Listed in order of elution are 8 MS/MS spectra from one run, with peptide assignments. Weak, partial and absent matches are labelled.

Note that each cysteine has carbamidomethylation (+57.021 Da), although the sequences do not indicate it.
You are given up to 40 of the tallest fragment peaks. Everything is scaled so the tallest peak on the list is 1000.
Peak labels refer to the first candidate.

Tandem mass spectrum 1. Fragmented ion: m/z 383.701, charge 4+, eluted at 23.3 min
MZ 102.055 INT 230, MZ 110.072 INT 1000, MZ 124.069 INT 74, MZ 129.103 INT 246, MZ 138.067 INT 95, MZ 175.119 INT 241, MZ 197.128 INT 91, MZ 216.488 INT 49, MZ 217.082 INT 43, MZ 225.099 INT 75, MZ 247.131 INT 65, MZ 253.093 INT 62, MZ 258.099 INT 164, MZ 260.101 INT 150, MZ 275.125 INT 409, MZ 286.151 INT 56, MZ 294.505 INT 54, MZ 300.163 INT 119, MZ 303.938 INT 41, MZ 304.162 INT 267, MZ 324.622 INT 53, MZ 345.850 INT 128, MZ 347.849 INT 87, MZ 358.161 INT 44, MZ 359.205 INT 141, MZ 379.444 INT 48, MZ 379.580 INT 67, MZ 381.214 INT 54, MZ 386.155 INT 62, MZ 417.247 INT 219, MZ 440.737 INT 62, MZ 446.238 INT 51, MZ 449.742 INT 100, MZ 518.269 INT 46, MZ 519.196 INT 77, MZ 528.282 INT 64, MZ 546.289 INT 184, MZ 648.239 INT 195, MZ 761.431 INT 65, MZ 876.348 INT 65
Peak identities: y1 +R = 175.119; y3 +PS = 359.205; y4 +S = 446.238; prec-17^4 = 379.444
Sequence: KFKGDRPPCSPSR
ID confidence: 0.90
PTMs: only the fixed ones; Order taken from the database: K1-C9, P11-S12
Probably co-isolated: HHEDEIDHHSKEIER/5 at m/z 382.98, with b2 = 275.125; y2 = 304.162; y3 = 417.247; b4 = 519.196; y4 = 546.289; b5 = 648.239; b7 = 876.348

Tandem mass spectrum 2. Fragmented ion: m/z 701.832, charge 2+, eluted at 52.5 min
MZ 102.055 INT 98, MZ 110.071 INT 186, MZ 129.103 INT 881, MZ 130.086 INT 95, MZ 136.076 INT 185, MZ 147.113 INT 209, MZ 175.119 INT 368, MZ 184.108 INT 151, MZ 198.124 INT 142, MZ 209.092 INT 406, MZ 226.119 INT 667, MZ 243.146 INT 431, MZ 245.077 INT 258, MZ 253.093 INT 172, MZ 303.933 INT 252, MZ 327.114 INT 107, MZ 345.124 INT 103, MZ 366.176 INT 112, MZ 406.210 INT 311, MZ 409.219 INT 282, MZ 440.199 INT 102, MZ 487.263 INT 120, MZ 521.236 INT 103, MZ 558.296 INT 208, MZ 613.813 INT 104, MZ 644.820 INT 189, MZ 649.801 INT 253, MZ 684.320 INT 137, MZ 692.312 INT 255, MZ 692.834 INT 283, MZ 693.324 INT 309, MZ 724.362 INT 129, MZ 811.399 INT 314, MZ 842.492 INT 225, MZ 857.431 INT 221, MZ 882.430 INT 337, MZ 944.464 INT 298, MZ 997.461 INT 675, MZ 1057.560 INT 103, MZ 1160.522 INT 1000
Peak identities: y1 +R = 175.119; y3 +FS = 409.219; y6 +SID = 724.362; y7 +S = 811.399; y8 +A = 882.430; y9 +D = 997.461; y10 +Y = 1160.522; y11^2 +K = 644.820; b2 +NK = 243.146; b3 +Y = 406.210; b4 +D = 521.236; b2-17 = 226.119; prec-18^2 = 692.834; prec-17^2 = 693.324; Imm-Y = 136.076
Sequence: NKYDASSIDFSR
ID confidence: 0.99
PTMs: none; Order taken from the database: S7-D9, F10-S11

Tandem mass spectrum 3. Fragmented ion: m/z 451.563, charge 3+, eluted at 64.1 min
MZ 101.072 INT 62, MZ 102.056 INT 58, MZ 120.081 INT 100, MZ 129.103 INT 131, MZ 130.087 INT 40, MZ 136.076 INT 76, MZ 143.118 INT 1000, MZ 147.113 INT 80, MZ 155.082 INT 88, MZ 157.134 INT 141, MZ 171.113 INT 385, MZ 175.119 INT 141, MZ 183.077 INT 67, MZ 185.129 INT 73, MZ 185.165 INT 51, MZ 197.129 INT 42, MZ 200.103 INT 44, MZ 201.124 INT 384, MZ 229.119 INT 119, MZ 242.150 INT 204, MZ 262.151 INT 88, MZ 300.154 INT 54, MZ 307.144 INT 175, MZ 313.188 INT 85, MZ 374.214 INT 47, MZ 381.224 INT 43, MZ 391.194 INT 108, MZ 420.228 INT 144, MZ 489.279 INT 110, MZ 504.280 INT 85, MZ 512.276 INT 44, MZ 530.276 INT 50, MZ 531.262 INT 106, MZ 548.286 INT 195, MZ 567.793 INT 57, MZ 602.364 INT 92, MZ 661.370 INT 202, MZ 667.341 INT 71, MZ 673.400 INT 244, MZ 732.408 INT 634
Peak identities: y1 +R = 175.119; y2 +S = 262.151; y3 +E = 391.194; y4 +L = 504.280; y5 +Y = 667.341; y8^2 +LDK = 512.276; y9-18^2 = 567.793; b2-18 = 183.077; a1 = 102.056; Imm-Y = 136.076
Sequence: EAELDKYLESR
ID confidence: 0.90
PTMs: none; Order taken from the database: E1-E3, L4-K6

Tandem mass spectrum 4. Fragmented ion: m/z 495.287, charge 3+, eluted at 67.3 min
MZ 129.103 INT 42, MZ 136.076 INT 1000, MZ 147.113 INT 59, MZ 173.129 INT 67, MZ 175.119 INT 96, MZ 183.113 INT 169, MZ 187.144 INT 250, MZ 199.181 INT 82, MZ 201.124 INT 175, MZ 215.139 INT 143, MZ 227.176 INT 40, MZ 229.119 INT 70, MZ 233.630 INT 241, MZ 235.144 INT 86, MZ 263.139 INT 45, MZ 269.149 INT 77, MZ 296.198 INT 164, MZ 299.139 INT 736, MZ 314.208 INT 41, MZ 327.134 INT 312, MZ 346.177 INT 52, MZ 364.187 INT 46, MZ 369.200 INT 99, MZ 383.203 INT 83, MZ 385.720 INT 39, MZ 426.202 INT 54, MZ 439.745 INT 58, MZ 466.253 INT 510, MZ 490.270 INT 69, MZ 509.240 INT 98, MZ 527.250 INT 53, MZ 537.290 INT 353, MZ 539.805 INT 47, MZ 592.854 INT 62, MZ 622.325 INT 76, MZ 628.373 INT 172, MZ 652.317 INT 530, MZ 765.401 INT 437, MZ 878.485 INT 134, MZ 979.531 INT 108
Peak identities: y1 +K = 147.113; y3^2 +LL = 187.144; y10^2 = 592.854; y11^2 +A = 628.373; b2 +EV = 229.119; y1-18 = 129.103; b9-17 = 979.531; b9-17^2 = 490.270; a2 = 201.124
Sequence: EVATRPLTQDLLK
ID confidence: 0.90
PTMs: none; Order taken from the database: E1-V2, T4-D10

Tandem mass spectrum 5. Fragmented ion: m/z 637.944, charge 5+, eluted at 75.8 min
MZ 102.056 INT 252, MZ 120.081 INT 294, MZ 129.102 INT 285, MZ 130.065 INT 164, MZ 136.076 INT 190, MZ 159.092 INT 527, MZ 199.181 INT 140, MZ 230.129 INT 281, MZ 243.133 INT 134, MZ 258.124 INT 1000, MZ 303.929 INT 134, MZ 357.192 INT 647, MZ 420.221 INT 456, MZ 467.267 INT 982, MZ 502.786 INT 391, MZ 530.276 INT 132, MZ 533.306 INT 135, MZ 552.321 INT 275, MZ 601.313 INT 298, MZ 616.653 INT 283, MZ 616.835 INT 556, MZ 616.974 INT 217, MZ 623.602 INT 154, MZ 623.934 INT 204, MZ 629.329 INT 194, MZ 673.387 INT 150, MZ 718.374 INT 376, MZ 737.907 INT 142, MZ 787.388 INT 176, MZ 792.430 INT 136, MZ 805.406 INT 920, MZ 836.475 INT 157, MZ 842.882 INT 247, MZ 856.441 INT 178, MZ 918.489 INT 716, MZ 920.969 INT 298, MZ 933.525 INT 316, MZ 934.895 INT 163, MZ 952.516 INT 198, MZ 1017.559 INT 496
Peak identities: y7 = 836.475; y8 +P = 933.525; y8^2 = 467.267; y9^2 +A = 502.786; y10^2 +V = 552.321; y11^2 +E = 616.835; y12^2 +I = 673.387; y13^2 +E = 737.907; b5 = 530.276; b6 +A = 601.313; b7 +W = 787.388; b16^2 = 856.441; b17^2 +E = 920.969; internal-VAW = 357.192; Imm-E = 102.056; Imm-W = 159.092
Sequence: CKAAVAWEAGKPLSIEEIEVAPPKAHEVR
ID confidence: 0.90
PTMs: only the fixed ones; Order taken from the database: C1-V5, E8-E16, P23-R29

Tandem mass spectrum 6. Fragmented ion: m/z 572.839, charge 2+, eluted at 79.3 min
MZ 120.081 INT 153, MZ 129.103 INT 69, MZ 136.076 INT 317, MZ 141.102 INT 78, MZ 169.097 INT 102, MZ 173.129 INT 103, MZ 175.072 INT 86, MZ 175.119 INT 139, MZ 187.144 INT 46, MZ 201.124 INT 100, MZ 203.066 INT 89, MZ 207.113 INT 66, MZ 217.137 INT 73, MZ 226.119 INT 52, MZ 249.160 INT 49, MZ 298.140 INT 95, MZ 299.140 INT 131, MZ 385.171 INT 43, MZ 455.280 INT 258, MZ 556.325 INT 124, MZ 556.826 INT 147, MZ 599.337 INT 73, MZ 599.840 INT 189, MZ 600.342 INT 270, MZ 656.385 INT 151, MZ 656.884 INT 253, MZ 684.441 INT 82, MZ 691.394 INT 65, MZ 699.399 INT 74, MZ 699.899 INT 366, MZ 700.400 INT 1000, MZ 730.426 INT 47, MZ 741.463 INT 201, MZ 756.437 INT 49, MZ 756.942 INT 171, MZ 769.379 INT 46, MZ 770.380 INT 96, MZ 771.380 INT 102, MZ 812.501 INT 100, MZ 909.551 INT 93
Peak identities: y1 +R = 175.119; y8 = 730.426; b2 +SL = 201.124; a2 = 173.129
Sequence: SLTISIVAGAGR
ID confidence: 0.90
PTMs: none; Order taken from the database: S1-L2, T3-I4, S5-G11

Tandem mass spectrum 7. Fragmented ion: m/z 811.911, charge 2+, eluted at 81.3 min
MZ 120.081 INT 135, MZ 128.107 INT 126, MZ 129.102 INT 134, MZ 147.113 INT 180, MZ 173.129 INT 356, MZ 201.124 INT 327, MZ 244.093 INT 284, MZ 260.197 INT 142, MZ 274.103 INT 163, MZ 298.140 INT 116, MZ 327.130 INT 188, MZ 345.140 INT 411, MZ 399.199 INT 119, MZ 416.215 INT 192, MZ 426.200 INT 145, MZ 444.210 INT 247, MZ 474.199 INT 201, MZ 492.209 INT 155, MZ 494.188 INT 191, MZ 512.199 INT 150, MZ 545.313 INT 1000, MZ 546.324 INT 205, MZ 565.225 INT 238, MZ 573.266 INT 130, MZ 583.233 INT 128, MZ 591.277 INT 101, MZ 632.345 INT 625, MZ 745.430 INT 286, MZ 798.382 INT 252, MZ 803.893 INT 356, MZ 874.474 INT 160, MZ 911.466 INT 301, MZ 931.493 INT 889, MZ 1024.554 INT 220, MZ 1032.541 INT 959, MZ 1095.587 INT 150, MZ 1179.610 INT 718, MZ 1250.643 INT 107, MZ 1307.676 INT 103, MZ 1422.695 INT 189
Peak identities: y9 = 1032.541; y10 +F = 1179.610; y11 +Q = 1307.676; b4 = 444.210; b5 +F = 591.277; b3-18 = 298.140; b4-18 = 426.200; b5-18 = 573.266; a4 = 416.215; Imm-F = 120.081
Sequence: ESVQFAQSNLTKDR
ID confidence: 0.60
Other contenders: other (prob. 0.40)

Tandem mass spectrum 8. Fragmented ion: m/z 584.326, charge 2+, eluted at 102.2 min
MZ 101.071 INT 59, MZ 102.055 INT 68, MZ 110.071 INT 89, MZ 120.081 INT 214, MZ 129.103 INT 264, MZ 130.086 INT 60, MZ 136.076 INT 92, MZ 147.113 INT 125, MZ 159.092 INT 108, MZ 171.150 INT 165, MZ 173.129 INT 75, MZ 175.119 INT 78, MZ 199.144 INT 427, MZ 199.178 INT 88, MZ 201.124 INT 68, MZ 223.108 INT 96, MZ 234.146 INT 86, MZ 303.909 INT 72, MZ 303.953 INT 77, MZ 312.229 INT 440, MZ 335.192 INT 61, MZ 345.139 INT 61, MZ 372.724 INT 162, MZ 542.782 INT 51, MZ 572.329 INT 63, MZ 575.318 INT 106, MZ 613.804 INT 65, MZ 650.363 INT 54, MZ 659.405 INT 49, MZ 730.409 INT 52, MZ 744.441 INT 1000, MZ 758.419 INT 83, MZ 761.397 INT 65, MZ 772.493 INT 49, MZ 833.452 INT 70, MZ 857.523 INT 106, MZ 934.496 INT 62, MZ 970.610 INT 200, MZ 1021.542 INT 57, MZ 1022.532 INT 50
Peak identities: y1 +K = 147.113; y2 +S = 234.146; b8 = 934.496; b9 +S = 1021.542; y1-18 = 129.103; y1-17 = 130.086; y9-17 = 1022.532; prec-18^2 = 575.318; Imm-E = 102.055; Imm-F = 120.081
Sequence: KFPTAIFESK
ID confidence: 0.60
Other contenders: other (prob. 0.40)
Probably co-isolated: VVLIPYVLPR/2 at m/z 584.88, with y1 = 175.119; b2 = 199.144; b3 = 312.229; y6 = 744.441; y7 = 857.523; y8 = 970.610

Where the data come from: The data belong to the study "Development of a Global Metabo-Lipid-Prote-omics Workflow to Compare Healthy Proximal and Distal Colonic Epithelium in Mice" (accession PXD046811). The sample was sourced from Mus musculus. The sample: genotype: wild type; health: healthy. The proteins underwent trypsin digestion. Tandem mass spectra were obtained on Q Exactive HF-X by means of HCD fragmentation.